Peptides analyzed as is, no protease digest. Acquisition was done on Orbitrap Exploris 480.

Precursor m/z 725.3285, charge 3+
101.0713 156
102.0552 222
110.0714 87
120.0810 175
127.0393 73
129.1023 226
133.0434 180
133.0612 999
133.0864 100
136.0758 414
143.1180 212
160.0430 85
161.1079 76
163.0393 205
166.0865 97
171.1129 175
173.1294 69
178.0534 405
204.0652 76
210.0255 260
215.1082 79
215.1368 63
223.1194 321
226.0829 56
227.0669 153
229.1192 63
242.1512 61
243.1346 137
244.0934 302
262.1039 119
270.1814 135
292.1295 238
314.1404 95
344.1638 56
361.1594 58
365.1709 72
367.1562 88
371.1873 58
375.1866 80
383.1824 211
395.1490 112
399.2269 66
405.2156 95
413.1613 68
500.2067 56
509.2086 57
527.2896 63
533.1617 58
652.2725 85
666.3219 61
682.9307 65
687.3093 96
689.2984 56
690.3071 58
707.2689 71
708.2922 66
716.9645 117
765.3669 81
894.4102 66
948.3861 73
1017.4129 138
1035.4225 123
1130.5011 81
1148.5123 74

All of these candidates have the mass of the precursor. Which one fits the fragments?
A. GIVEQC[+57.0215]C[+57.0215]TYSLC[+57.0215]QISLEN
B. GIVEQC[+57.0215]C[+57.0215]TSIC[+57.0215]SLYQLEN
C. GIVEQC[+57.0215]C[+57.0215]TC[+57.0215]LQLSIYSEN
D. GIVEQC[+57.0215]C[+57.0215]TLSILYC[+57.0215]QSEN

B.

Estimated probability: 99%
Annotated peaks:
  101.0713 imm(Q)
  102.0552 imm(E)
  133.0434 imm(C(cam))
  133.0612 y1
  136.0758 imm(Y)
  143.1180 a2
  171.1129 b2
  244.0934 y2-H2O
  262.1039 y2
  270.1814 b3
  375.1866 y3
  399.2269 b4
  405.2156 internal LYQ
  527.2896 b5
  666.3219 y5
  687.3093 b6
  948.3861 b8
  1017.4129 b9-H2O
  1035.4225 b9
  1130.5011 b10-H2O
  1148.5123 b10